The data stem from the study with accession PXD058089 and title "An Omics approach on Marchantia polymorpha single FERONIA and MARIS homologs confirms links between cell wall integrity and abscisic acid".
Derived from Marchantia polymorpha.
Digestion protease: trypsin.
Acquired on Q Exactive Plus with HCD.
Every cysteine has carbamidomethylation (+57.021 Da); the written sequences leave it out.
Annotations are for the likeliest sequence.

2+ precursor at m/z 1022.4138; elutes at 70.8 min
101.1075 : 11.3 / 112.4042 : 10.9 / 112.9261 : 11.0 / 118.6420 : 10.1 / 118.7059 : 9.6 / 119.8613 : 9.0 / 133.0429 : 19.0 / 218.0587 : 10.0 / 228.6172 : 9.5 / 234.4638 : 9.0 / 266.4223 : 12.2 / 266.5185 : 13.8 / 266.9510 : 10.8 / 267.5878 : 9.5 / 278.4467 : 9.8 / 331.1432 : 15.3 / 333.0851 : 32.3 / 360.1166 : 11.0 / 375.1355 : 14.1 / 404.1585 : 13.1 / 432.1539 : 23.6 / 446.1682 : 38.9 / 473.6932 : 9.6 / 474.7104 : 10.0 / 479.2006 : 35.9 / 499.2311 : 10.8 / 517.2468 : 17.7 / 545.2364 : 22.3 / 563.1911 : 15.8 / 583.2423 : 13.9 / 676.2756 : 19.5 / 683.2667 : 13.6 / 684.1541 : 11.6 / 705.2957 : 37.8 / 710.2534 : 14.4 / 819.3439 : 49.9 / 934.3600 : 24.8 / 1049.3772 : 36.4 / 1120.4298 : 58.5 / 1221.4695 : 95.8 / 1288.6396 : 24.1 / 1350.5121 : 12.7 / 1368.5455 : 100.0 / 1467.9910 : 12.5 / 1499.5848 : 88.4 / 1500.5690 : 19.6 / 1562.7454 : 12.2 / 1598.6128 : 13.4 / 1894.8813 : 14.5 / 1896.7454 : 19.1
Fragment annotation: 479.2006 y4; 705.2957 y6; 819.3439 y7; 934.3600 y8; 1049.3772 y9; 1120.4298 y10; 1221.4695 y11; 1368.5455 y12; 1499.5848 y13; 331.1432 b3; 446.1682 b4; 545.2364 b5; 676.2756 b6; 218.0587 int. GC; 333.0851 int. GCD; 432.1539 int. GCDV; 133.0429 imm(C(cam))
Peptide: IGCDVMFTADDNPEGSCR
Confidence: 99%
Elemental formula: C81H126N24O32S3 | Mass error: -0.1 ppm | Bonds covered: 11 of 17 | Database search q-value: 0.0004 | Neutral mass: 2042.813 Da